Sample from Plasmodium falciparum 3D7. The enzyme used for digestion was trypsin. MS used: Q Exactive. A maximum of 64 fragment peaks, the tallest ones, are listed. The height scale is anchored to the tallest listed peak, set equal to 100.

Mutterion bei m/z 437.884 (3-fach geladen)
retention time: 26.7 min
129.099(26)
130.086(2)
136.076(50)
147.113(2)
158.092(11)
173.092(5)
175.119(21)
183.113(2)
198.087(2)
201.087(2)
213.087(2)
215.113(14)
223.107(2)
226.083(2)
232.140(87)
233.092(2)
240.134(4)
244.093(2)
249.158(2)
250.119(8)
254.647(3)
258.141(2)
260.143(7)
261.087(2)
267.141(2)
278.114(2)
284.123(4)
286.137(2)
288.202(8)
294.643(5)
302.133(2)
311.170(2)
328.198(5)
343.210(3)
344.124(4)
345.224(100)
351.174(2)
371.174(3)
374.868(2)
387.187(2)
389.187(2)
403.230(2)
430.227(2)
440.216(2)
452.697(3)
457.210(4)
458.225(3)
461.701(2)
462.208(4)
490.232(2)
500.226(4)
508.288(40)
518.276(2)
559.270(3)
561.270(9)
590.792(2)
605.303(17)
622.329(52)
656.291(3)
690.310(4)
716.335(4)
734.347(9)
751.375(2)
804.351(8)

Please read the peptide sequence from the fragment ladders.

Precursor m/z 437.884 at 3+ works out to 1310.630 Da neutral mass.

y series (read from the C-terminus; start 19.018, water plus a proton):
y1 175.119: +156.101 = R
y2 232.140: +57.021 = G
y3 345.224: +113.084 = L/I
y4 508.288: +163.064 = Y
y5 622.329: +114.041 = N
y6 751.375: +129.046 = E
End of the y ladder to MH+: 560.26 = a gap of unknown composition

b series, N-terminal residue first, counted from a proton (1.007):
b2 260.143: +259.136 = a gap that fits K + M (order open)
b3 389.187: +129.044 = E
b4 490.232: +101.045 = T
b5 561.270: +71.038 = A
b6 690.310: +129.040 = E
b7 804.351: +114.041 = N

What the steps support is {259.136}ETAENYLGR; they leave the rest open. Mass does not tell L from I, so L stands for either.

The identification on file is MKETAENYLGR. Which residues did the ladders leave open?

259.136 = MK (calculated 259.135)
Peptide mass: 1310.629 Da (calculated).

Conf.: very strong, 99%
Assigned peaks: [(136.08, "Y immonium"), (158.09, "y1-NH3"), (173.09, "internal TA"), (175.12, "y1"), (201.09, "internal AE"), (215.11, "y2-NH3"), (226.08, "internal EN-H2O"), (232.14, "y2"), (244.09, "internal EN"), (250.12, "internal NY-CO"), (254.65, "y4++"), (260.14, "b2"), (278.11, "internal NY"), (284.12, "internal ETA-H2O"), (302.13, "internal ETA"), (328.20, "y3-NH3"), (345.22, "y3"), (371.17, "b3-H2O"), (389.19, "b3"), (430.23, "internal KETA"), (490.23, "b4"), (508.29, "y4"), (561.27, "b5"), (605.30, "y5-NH3"), (622.33, "y5"), (690.31, "b6"), (734.35, "y6-NH3"), (751.38, "y6"), (804.35, "b7")]